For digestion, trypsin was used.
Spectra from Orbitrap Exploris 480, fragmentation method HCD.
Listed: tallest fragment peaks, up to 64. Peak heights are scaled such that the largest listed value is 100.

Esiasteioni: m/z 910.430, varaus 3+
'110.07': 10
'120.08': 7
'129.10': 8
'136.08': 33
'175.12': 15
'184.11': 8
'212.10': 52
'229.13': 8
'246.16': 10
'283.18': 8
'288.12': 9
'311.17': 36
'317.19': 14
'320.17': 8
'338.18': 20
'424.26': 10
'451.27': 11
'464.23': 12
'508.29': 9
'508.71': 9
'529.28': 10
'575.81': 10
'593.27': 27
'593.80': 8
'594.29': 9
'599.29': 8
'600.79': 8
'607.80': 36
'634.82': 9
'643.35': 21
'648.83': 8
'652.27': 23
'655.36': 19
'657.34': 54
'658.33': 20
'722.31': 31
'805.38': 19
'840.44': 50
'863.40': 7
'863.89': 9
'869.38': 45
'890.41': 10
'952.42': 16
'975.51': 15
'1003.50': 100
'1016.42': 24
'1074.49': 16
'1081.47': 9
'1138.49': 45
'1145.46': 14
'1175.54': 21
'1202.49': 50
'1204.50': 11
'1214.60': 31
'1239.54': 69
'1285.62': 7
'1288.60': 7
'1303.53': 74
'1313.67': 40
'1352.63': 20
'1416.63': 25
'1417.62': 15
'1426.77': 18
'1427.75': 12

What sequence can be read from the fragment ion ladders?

At charge 3+, a precursor m/z of 910.430 gives a neutral mass of 2728.268 Da.

The y series is read from the C-terminus and starts from water plus a proton (19.018):
y1 175.12: +156.10 = R
y2 246.16: +71.04 = A
y3 317.19: +71.03 = A
y4 464.23: +147.04 = M(+15.99)
y5 593.27: +129.04 = E
y6 722.31: +129.04 = E
y7 869.38: +147.07 = F
y8 1016.42: +147.04 = M(+15.99)
y9 1145.46: +129.04 = E
y10 1202.49: +57.03 = G
y11 1303.53: +101.04 = T
y12 1416.63: +113.10 = L/I
Delta mass, final y ion to intact peptide (MH+): 1312.65 = an open gap

Take a proton (1.007) as the start and read the b series from the N-terminus:
b ion 338.18: +337.17 = an open gap
b ion 451.27: +113.09 = L/I
b ion 508.29: +57.02 = G
b ion 655.36: +147.07 = F
b ion 840.44: +185.08 = a gap (could be A + N, or G + Q, in either order)
b ion 1003.50: +163.06 = Y
b ion 1214.60: +211.10 = a gap (could be N + P, in either order)
b ion 1313.67: +99.07 = V

Reading, N- to C-terminus: [337.17]LGF[185.08]Y[211.10]VLTGEM[+15.9949]FEEM[+15.9949]AAR (unresolved stretches are given as masses). Any L could be I.

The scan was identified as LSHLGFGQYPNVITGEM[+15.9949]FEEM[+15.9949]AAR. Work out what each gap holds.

Gap 337.17 -> LSH (337.175)
Gap 185.08 -> GQ (185.080)
Gap 211.10 -> PN (211.096)
Whole peptide: calculated 2728.263 Da, measured 2728.268.

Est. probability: 0.99
Matched peaks:
- 110.07: H immonium
- 120.08: F immonium
- 136.08: Y immonium
- 175.12: y1
- 184.11: internal-PN-CO
- 212.10: internal-PN
- 229.13: y2-NH3
- 246.16: y2
- 288.12: internal-TGE
- 311.17: internal-PNV
- 317.19: y3
- 320.17: b3-H2O
- 338.18: b3
- 424.26: internal-PNVI
- 451.27: b4
- 464.23: y4
- 508.29: b5
- 508.71: y8++
- 529.28: y5-CH4SO
- 593.27: y5
- 599.29: b11-NH3++
- 607.80: b11++
- 648.83: b12-NH3++
- 652.27: y11++
- 655.36: b6
- 657.34: b12++
- 722.31: y6
- 805.38: y7-CH4SO
- 840.44: b8
- 863.89: y15++
- 869.38: y7
- 952.42: y8-CH4SO
- 1003.50: b9
- 1016.42: y8
- 1081.47: y9-CH4SO
- 1138.49: y10-CH4SO
- 1145.46: y9
- 1202.49: y10
- 1214.60: b11
- 1239.54: y11-CH4SO
- 1303.53: y11
- 1313.67: b12
- 1416.63: y12